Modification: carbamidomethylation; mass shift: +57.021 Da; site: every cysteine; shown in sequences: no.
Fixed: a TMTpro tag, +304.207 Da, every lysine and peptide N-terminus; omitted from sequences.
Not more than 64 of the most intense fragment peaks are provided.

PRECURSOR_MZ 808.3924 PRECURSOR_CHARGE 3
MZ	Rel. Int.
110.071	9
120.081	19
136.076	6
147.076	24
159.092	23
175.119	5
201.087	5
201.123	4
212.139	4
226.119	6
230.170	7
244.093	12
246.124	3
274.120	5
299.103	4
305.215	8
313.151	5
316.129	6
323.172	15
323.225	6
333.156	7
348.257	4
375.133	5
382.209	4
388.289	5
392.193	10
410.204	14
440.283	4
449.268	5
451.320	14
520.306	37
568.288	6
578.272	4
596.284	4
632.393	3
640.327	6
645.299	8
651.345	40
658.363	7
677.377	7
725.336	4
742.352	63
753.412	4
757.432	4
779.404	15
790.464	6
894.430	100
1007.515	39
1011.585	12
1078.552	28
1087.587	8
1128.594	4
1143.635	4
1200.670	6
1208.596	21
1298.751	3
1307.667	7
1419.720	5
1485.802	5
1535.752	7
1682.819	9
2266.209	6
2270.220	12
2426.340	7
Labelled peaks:
y1 147.08
y2 333.16
y5 645.30
y6 742.35
b2 449.27
b3 520.31
b4 651.35
b5 779.40
b6 894.43
b7 1007.52
b8 1078.55
y2-17 316.13
internal AE 201.09
internal PQ 226.12
internal QD 244.09
internal SW-28 246.12
internal SW 274.12
internal PQS 313.15
internal PPQ 323.17
internal MQD 375.13
internal PPQS 410.20
internal PPQSW 596.28
imm(F) 120.08
imm(W) 159.09
whole tag 305.22
Best candidate: GSAMQDLAEVNNFPPQSWQ 99%
Calculated monoisotopic mass: 2422.1548 Da; Backbone bonds with an ion: 11 of 18; Protein: AP-1 complex subunit gamma (Ap1g1, A0A8I5Y697); Taxon: Rattus norvegicus; Precursor neutral mass: 2422.155 Da; Residues whose order the peaks leave open: G1-S2, E9-F13, P15-S17

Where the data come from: The sample under study is from Rattus norvegicus. Experimental condition: material: hippocampus; time: young adult (8 weeks old at start); tmt mix: ethanol gavage and water gavage rats; fraction: 20. The digest was prepared with trypsin. Spectrometer: Q Exactive HF.